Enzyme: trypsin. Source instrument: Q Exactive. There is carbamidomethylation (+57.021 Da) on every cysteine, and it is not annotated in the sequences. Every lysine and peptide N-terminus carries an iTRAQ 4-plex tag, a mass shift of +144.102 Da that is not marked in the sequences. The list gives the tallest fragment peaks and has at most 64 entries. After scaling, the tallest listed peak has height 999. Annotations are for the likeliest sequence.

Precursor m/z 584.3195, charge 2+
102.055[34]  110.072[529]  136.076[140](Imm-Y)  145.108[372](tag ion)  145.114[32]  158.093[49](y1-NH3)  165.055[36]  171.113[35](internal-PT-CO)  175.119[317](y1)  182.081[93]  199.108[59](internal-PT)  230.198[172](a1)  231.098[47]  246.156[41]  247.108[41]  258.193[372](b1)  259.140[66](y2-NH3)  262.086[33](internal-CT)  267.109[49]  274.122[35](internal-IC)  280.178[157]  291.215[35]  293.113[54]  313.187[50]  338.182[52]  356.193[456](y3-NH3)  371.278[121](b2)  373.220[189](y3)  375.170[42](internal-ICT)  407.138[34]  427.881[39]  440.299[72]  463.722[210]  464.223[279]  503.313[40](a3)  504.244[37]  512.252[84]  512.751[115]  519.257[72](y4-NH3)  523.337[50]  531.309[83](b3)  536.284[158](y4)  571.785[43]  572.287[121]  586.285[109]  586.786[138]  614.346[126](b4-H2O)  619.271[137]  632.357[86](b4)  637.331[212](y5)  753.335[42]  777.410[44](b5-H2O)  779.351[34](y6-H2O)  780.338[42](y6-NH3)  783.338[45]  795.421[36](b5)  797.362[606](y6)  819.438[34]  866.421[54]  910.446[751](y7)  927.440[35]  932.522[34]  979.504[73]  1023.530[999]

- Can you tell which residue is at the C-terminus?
  R, that is, arginine.

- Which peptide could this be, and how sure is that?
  {"LICTYPTR": "very strong, 99%"}

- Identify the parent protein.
  Disintegrin and metalloproteinase domain-containing protein 32 (Adam32, Q8K410), residues 556 to 563.